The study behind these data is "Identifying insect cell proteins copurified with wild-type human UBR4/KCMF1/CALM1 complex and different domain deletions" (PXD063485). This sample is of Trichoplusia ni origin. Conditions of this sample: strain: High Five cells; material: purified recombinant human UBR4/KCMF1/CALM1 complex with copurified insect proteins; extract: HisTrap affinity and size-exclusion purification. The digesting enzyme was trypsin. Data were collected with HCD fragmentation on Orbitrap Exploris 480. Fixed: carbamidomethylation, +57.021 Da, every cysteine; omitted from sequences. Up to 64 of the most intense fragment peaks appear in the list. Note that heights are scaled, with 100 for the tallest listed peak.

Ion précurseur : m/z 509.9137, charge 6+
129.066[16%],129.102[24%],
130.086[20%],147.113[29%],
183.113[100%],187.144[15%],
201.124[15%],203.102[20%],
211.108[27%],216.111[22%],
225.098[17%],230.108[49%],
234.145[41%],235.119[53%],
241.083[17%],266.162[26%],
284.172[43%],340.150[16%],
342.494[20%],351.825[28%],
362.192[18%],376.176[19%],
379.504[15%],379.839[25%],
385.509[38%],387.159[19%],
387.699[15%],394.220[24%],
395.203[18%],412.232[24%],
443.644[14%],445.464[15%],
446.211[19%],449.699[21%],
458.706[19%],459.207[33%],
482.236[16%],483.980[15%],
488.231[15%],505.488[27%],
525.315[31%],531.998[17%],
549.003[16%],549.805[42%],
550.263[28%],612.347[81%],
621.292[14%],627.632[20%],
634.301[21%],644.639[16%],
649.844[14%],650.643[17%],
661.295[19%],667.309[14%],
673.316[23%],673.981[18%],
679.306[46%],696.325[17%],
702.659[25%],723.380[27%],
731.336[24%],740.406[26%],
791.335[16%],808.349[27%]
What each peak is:
mz,ion
147.113,y_1 +K
284.172,y_2 +H
412.232,y_3 +Q
525.315,y_4 +I
612.347,y_5 +S
740.406,y_6 +Q
235.119,b_2 +HP
459.207,b_4 +SH
230.108,b_4^2+
458.706,b_10^2+
351.825,b_11^3+ +H
385.509,b_12^3+ +T
634.301,b_13^2+ +L
129.102,y_1-H2O
130.086,y_1-NH3
266.162,y_2-H2O
394.220,y_3-H2O
395.203,y_3-NH3
723.380,y_6-NH3
362.192,y_6-NH3^2+
673.316,y_13-H2O^2+
449.699,b_10-H2O^2+
Putative peptide: HPSHAGGGTNHTLSISHSTSSSSSQSIQHK
Conf.: 0.90
Molecular formula: C124H196N44O47
Matched intensity: 42%
Protein: Arginine-glutamic acid dipeptide repeats protein (LOC113502148, A0A7E5WF69)
Taxon: Trichoplusia ni
Measured neutral mass: 3053.439 Da